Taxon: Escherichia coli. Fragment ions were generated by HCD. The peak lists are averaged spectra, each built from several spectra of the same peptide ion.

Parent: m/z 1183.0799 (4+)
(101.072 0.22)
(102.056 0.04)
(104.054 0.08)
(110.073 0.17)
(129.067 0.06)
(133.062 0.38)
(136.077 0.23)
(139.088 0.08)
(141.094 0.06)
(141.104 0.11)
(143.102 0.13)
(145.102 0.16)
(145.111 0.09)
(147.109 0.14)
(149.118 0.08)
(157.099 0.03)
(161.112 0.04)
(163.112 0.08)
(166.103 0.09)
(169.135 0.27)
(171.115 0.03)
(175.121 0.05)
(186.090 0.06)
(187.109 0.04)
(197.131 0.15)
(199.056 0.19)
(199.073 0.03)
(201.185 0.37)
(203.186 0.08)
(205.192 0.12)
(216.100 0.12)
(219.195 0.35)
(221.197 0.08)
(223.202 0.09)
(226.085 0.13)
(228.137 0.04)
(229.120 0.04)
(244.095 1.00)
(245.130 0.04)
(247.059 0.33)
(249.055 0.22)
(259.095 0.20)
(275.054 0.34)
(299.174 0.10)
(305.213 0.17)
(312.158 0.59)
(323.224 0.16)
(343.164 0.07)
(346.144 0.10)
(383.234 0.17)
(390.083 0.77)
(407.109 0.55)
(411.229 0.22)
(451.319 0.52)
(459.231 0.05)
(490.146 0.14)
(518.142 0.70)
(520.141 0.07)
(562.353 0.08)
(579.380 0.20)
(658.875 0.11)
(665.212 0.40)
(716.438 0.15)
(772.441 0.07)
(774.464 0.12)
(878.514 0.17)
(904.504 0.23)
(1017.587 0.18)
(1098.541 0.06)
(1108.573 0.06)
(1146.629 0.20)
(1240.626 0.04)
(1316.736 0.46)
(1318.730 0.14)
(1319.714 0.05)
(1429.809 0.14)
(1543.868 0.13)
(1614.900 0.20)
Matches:
* (itraq8)-C(pyrocam)MDQFPVDVYQGGAGTSVNMNTNEVLANIGLELMGHQK(itraq8) [90%]
Modifications: an iTRAQ 8-plex tag on the N-terminus, cyclised carbamidomethylation on C1 and an iTRAQ 8-plex tag on K38
Stretches of unproven order: C1-L26, G30-L31, M34-G35
Fragment ions:
  451.319 y1 +K(itraq8)
  579.380 y2 +Q
  716.438 y3 +H
  904.504 y5 +MG
  1017.587 y6 +L
  1146.629 y7 +E
  1316.736 y9 +GL
  658.875 y9^2
  1429.809 y10 +I
  1543.868 y11 +N
  772.441 y11^2
  1614.900 y12 +A
  562.353 y2-NH3
  186.090 GGA internal
  299.174 LAN internal
  312.158 PVD internal
  343.164 NEV internal
  411.229 PVDV internal
  459.231 FPVD internal
  101.072 imm(Q)
  102.056 imm(E)
  104.054 imm(M)
  110.073 imm(H)
  136.077 imm(Y)
  305.213 cleaved tag